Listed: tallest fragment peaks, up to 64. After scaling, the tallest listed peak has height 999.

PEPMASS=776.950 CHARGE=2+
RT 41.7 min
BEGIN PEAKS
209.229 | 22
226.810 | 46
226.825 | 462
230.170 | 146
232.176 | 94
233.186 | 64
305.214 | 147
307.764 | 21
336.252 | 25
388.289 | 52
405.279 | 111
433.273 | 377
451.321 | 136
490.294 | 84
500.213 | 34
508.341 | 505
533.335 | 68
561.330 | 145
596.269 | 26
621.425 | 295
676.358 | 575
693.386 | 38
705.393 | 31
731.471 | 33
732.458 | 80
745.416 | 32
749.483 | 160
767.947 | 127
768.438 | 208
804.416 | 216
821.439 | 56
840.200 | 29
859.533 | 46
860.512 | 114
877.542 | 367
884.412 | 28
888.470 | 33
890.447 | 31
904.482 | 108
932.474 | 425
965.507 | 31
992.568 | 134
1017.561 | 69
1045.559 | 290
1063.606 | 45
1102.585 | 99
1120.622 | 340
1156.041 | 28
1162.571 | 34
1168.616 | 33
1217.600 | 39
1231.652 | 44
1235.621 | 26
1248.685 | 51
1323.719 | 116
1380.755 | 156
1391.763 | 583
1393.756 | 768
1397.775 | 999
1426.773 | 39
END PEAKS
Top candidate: (tmtpro)-QGADQQLGK(tmtpro)
Confidence: almost certain, 99%
Other candidates: nothing close
Mods: a TMTpro tag on the N-terminus and a TMTpro tag on K9; Calculated mass: 1551.8866 Da; Bonds covered: 8 of 8; Measured neutral mass: 1551.885 Da; Stretches of unproven order: none
Peaks accounted for:
intact tag 305.214
a1+ 405.279
b1+ 433.273
y1+ 451.321
b2+ 490.294
y2+ 508.341
a3+ 533.335
b3+ 561.330
y3+ 621.425
b4+ 676.358
y4-H2O+ 731.471
y4-NH3+ 732.458
y4+ 749.483
precursor-H2O++ 767.947
precursor-NH3++ 768.438
b5+ 804.416
y5-NH3+ 860.512
y5+ 877.542
a6+ 904.482
b6+ 932.474
y6+ 992.568
a7+ 1017.561
b7+ 1045.559
y7+ 1063.606
b8+ 1102.585
y8+ 1120.622

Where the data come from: The proteins had been digested by trypsin. Spectra were acquired on Orbitrap Fusion Lumos.